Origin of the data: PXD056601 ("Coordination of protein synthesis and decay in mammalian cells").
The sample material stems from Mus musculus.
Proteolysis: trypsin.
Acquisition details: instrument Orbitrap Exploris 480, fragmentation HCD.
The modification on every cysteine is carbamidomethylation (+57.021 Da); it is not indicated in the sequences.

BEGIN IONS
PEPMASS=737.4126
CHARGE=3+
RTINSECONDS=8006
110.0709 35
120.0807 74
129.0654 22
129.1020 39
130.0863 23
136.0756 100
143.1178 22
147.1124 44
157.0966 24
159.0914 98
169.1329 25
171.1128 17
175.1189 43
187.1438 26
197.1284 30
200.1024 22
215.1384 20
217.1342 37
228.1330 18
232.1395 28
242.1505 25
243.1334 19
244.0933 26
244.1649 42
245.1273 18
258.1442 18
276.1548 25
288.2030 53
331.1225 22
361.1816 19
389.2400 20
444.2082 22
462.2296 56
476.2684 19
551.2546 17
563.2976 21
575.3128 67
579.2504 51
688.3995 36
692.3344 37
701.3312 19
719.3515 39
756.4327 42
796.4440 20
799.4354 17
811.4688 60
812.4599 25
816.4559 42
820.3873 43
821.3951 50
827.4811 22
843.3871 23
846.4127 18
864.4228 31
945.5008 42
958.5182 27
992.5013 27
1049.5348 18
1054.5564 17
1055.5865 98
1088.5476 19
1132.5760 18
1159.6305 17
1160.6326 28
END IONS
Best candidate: QADVVLLGYPVPFPLTPDIR (0.90)
Modifications: none
Calculated mass: 2209.2147 Da
Precursor error: +0.6 ppm
Cleavages seen: 5 of 19
Protein: Protein-glucosylgalactosylhydroxylysine glucosidase (Pgghg, Q8BP56)
Position in protein: 498-517
Organism: Mus musculus
Measured neutral mass: 2209.216 Da
Order taken from the database: Q1-A2, D3-V11, P12-F13, P14-D18
Ion assignments:
* 120.0807 = Imm-F
* 136.0756 = Imm-Y
* 175.1189 = y1
* 200.1024 = b2
* 288.2030 = y2
* 811.4688 = y7
* 1055.5865 = y9
Apparently also in the isolation window: EQHLLDQLATLEQLLTEGR/3 at m/z 736.40, with y2 232.1395, y3 361.1816, y4 462.2296, y5 575.3128, y6 688.3995, y7 816.4559, b7 864.4228, y8 945.5008, y10 1159.6305